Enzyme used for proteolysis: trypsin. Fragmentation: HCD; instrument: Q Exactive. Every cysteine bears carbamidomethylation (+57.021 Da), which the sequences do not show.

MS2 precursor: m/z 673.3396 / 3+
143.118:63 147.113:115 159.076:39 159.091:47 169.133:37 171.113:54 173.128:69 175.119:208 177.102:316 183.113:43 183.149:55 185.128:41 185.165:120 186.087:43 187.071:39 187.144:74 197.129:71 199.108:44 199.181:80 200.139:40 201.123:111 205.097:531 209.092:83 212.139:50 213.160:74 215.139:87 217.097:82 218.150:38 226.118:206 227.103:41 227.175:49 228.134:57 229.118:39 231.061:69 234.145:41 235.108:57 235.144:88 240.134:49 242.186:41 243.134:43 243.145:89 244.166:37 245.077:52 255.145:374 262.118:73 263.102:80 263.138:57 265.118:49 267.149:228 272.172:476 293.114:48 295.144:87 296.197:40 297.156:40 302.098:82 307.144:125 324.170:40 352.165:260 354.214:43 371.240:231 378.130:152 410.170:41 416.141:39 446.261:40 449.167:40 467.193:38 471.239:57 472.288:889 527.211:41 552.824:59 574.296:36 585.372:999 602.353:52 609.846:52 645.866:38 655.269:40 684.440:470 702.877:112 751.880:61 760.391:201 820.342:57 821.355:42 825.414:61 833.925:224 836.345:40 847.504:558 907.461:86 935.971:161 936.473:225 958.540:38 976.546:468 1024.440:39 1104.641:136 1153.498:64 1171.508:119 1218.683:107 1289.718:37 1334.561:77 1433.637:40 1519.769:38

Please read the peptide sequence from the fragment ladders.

Neutral precursor mass: 2016.997 Da, from m/z 673.3396 at charge 3+.

y series, reading in from the C-terminus, initial value water plus a proton (19.018):
y1 175.119: +156.101 = R
y2 272.172: +97.053 = P
y3 371.240: +99.068 = V
y4 472.288: +101.048 = T
y5 585.372: +113.084 = L/I
y6 684.440: +99.068 = V
y7 847.504: +163.064 = Y
y8 976.546: +129.042 = E
y9 1104.641: +128.095 = K
y10 1218.683: +114.042 = N
y11 1289.718: +71.035 = A
y13 1519.769: +230.051 = perhaps D + D
Last y ion to MH+: 498.24 = a gap, left open

Reading from the N-terminal end, the b series starts at a proton (1.007):
b2 205.097: +204.090 = possibly F + G
b3 352.165: +147.068 = F
b? 1171.508: +819.343 = a gap, left open
b? 1334.561: +163.053 = Y
b? 1433.637: +99.076 = V

Joining the ladders at b 352.165 and y 1519.769: 147.08 = F

These singly charged ions give only part of the sequence: {204.090}FF{230.051}ANKEYVLTVPR. L = Leu or Ile.

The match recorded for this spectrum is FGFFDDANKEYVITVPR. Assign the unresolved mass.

204.090 = FG (calculated 204.090)
230.051 = DD (calculated 230.054)
The peptide's calculated mass is 2016.995 Da.

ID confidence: 99%
Marked peaks: 585.372 [y5], 472.288 [y4], 847.504 [y7], 205.097 [b2], 272.172 [y2], 684.440 [y6], 976.546 [y8], 255.145 [y2-NH3], 177.102 [a2], 352.165 [b3], 371.240 [y3], 267.149 [int(FF-CO)], 936.473 [y16++ 13C], 833.925 [y14++], 175.119 [y1], 760.391 [y13++], 935.971 [y16++], 378.130 [int(FDD)], 1104.641 [y9], 185.165 [int(VI-CO)], 1171.508 [b10], 702.877 [y12++], 201.123 [int(TV)], 1218.683 [y10], 243.145 [int(NK)], 235.144 [int(YV-CO)], 295.144 [int(FF)], 215.139 [int(IT)], 907.461 [y15++], 302.098 [int(DDA)], 263.102 [int(FD)], 1334.561 [b11], 213.160 [int(VI)], 187.144 [int(IT-CO)], 197.129 [int(VP)], 173.128 [int(TV-CO)], 231.061 [int(DD)], 1153.498 [b10-H2O], 751.880 [y13-NH3++], 825.414 [y14-NH3++], 552.824 [y9++], 228.134 [y4-NH3++], 263.138 [int(YV)], 235.108 [int(FD-CO)], 609.846 [y10++], 265.118 [int(EY-CO)], 293.114 [int(EY)], 354.214 [y3-NH3], 183.113 [int(TV-H2O)], 186.087 [int(AN)], 410.170 [int(FFD)], 324.170 [a3], 1433.637 [b12], 449.167 [int(FDDA)], 416.141 [int(DDAN)], 159.076 [int(DA-CO)], 187.071 [int(DA)], 1519.769 [y13], 958.540 [y8-H2O], 467.193 [int(GFFD)], 169.133 [int(VP-CO)], 1289.718 [y11]